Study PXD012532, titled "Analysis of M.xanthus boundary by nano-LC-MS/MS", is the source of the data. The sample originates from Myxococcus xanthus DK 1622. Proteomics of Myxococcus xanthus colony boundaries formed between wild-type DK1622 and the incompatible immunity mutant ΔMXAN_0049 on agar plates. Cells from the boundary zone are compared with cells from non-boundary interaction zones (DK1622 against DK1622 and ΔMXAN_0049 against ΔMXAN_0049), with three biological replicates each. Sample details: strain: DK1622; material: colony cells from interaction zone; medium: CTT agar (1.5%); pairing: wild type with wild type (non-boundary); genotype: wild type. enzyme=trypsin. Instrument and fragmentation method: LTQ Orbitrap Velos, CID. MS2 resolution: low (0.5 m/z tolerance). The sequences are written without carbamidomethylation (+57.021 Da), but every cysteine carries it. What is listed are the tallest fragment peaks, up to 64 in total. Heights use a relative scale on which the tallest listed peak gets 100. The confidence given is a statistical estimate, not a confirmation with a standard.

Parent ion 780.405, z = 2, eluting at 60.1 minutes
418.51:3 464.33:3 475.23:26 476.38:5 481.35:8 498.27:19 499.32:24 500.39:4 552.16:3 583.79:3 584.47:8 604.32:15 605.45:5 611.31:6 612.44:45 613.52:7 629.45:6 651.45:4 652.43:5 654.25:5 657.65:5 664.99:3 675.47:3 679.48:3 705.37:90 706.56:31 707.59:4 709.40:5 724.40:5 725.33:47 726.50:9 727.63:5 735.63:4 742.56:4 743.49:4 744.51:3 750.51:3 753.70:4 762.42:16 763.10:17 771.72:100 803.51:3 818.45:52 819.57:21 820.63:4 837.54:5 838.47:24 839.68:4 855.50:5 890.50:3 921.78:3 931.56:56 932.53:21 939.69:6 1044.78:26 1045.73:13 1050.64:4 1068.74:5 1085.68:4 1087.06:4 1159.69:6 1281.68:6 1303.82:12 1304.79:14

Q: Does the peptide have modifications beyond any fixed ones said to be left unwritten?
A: None to report.

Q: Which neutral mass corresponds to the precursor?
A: 1558.795 Da, obtained as 2 × (m/z − 1.00728).

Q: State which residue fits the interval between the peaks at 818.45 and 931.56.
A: For a gap of 113.11, the match is leucine or isoleucine (L/I), with residue mass 113.08.

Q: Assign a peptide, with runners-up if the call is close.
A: QQGSDILITEGGVSR
Est. probability: 99%

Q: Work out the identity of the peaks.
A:
- 771.72: prec-H2O++
- 705.37: y7
- 931.56: y9
- 818.45: y8
- 725.33: b7-NH3
- 706.56: y7 iso1
- 1044.78: y10
- 475.23: y5
- 499.32: b5-NH3
- 838.47: b8-NH3
- 932.53: y9 iso1
- 819.57: y8 iso1
- 498.27: b5-H2O
- 604.32: y6
- 1045.73: y10 iso1
- 1303.82: y13
- 726.50: b7-NH3 iso1
- 629.45: b6
- 1281.68: b13-NH3
- 1159.69: y11
- 611.31: b6-H2O
- 855.50: b8
- 652.43: y13++
- 837.54: b8-H2O
- 605.45: y6 iso1
- 724.40: b7-H2O
- 476.38: y5 iso1
- 500.39: b5-NH3 iso1
- 1085.68: b10

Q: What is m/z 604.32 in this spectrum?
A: m/z 604.32 is due to y6, that is, the last 6 residues (EGGVSR), charge 1+.

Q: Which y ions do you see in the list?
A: y5, y6, y7, y8, y9, y10, y11 and y13.